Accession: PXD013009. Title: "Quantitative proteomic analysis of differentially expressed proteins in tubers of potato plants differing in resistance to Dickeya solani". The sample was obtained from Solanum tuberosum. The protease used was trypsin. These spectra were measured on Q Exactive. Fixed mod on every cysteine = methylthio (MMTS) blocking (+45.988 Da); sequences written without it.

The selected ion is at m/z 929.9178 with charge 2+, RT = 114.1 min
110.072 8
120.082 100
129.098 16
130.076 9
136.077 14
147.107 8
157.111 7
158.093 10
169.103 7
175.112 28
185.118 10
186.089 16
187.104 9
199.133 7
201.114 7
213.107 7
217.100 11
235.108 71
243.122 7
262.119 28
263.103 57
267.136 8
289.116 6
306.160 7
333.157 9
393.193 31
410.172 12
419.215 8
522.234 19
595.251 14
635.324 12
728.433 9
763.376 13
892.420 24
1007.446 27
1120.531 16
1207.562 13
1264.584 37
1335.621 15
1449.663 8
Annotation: immonium F at 120.082, y_1-NH3+ at 158.093, internal NA at 186.089, a_2+ at 235.108, internal FN at 262.119, b_2+ at 263.103, y_2+ at 306.160, internal FNA at 333.157, y_3+ at 393.193, b_3+ at 410.172, y_4+ at 522.234, b_5+ at 595.251, y_5+ at 635.324, y_6+ at 763.376, y_7+ at 892.420, y_8+ at 1007.446, y_9+ at 1120.531, y_10+ at 1207.562, y_11+ at 1264.584, y_12+ at 1335.621, y_13+ at 1449.663
Interpretation: DFFNAGSLDEQLESMR (prob. 99%)
PTMs: none
Calculated mass: 1857.8203 Da
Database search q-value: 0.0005
Residues the ladder does not order: D1-F2, M15-R16